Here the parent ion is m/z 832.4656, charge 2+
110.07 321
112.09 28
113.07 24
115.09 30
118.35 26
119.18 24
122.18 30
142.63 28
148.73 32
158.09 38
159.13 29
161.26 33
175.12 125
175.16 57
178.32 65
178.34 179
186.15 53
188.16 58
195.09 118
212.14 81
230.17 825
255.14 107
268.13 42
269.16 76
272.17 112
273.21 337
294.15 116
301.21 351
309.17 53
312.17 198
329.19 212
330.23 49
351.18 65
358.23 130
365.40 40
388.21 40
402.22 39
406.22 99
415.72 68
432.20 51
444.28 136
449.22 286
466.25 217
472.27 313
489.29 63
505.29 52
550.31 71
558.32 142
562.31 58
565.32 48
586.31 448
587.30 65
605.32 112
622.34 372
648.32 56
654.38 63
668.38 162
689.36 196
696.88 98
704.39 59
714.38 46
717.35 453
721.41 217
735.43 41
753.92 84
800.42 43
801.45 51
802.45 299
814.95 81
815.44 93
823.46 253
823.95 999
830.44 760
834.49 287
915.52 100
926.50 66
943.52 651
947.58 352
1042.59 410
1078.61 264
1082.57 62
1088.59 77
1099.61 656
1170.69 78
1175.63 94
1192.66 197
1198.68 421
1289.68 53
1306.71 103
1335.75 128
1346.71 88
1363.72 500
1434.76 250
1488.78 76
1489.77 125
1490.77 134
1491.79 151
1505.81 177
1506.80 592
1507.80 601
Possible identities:
  [+229.1629]-AGNNMLLVGVHGPR (confidence 99%)
Chemical formula: C69[13C]4H123N22[15N]O19S
Precursor mass error: -1.5 ppm
Explained intensity: 75%
Cleavages seen: 13 of 13
Precursor neutral mass: 1662.917 Da
Residues the ladder does not order: none
Ions assigned:
ion	m/z
Imm-H	110.07
Imm-R-NH3	112.09
y1-NH3	158.09
y1	175.12
int(HG)	195.09
whole tag	230.17
y2-NH3	255.14
y2	272.17
a1	273.21
int(GVH)	294.15
b1	301.21
y3-NH3	312.17
y3	329.19
a2	330.23
int(GVHG)	351.18
b2	358.23
a3	444.28
y4-NH3	449.22
y4	466.25
b3	472.27
a4	558.32
y5	565.32
b4	586.31
y6-NH3	605.32
y6	622.34
b11²⁺	668.38
a5	689.36
b12²⁺	696.88
y7-NH3	704.39
b5	717.35
y7	721.41
a6	802.45
parent-H2O²⁺	823.46
parent-NH3²⁺	823.95
b6	830.44
y8	834.49
a7	915.52
b7-NH3	926.50
b7	943.52
y9	947.58
b8	1042.59
y10	1078.61
b9	1099.61
a10	1170.69
y11-NH3	1175.63
y11	1192.66
b10	1198.68
y12-NH3	1289.68
y12	1306.71
b11	1335.75
y13-NH3	1346.71
y13	1363.72

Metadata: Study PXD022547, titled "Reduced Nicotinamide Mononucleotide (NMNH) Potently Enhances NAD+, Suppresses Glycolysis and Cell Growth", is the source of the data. Sample species: Homo sapiens. Sample conditions: material: cultured cells. Digestion protease: trypsin. How were the spectra acquired? On Orbitrap Fusion Lumos, using HCD.